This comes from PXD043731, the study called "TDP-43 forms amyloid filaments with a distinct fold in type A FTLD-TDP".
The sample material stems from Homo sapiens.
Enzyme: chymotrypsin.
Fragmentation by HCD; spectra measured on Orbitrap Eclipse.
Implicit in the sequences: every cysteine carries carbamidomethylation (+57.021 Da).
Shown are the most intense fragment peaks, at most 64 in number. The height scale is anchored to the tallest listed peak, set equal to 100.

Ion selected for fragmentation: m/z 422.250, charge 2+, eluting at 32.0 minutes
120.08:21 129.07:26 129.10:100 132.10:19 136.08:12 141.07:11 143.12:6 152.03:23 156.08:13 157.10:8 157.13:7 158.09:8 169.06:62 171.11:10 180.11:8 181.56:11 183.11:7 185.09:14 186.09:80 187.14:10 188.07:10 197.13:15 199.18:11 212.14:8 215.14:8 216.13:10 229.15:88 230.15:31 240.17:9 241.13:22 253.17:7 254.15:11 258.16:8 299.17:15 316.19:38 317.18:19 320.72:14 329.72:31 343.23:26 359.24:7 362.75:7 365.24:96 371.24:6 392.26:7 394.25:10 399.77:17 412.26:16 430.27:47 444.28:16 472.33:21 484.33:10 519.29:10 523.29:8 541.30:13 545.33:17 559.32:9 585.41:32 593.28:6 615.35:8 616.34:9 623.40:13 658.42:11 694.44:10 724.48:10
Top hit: GQLTKSPL
Match probability: 0.99
Theoretical neutral mass: 842.4862 Da; Matched intensity: 36%; Bond coverage: 6 of 7; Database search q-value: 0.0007; Protein: Septin-7 (SEPTIN7, Q16181); Taxon: Homo sapiens; Peptide ends: one end was not made by the enzyme
Annotated peaks: 229.15 y2 | 186.09 b2 | 169.06 b2-17 | 430.27 LTKS internal | 316.19 y3 | 343.23 LTK internal | 317.18 TKS internal | 132.10 y1 | 545.33 y5 | 444.28 y4 | 299.17 b3 | 658.42 y6 | 158.09 a2 | 615.35 b6